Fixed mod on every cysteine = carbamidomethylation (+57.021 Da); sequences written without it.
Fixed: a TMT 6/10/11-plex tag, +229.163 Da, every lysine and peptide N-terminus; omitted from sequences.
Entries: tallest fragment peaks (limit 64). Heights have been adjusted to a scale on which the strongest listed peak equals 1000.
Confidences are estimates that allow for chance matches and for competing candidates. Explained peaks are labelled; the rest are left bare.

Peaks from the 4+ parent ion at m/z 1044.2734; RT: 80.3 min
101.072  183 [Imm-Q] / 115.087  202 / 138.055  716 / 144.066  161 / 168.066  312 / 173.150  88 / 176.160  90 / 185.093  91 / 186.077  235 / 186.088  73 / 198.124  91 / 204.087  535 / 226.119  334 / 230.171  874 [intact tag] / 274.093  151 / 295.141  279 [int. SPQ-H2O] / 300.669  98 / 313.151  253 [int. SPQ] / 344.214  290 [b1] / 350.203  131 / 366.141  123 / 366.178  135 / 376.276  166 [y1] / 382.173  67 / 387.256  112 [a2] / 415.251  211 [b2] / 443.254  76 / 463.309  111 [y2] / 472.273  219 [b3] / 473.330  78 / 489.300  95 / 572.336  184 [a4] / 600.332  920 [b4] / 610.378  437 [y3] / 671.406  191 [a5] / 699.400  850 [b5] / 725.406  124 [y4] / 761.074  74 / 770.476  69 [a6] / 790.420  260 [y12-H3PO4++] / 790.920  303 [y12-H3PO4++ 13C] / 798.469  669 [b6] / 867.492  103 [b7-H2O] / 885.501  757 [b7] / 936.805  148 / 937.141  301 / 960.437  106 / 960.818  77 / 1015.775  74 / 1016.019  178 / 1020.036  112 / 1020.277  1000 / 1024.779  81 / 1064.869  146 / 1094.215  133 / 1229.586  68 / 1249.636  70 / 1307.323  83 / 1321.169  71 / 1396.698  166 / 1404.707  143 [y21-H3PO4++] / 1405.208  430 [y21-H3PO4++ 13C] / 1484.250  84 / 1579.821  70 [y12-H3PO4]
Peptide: NAGQVVSPQSAPACAENKNDVS[Phospho]RENSTVDFSK
Match confidence: tentative
Other candidates: NAGQVVSPQSAPACAENKNDVSRENS[Phospho]TVDFSK [speculative]; NAGQVVSPQSAPACAENKNDVSRENST[Phospho]VDFSK [speculative]
Too few site-determining ions to place the modification firmly.
Protein's organism: Mus musculus

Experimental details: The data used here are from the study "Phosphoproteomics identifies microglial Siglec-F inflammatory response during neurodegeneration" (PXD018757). The sample was obtained from Mus musculus. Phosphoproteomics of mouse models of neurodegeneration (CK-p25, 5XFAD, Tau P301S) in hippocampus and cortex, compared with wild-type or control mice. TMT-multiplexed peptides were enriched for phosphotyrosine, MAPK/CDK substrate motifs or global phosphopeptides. Recorded for this sample: method: TMT labelled, phosphopeptide enrichment, LC-MS/MS. The digest was prepared with trypsin. For these spectra the fragmentation method was HCD.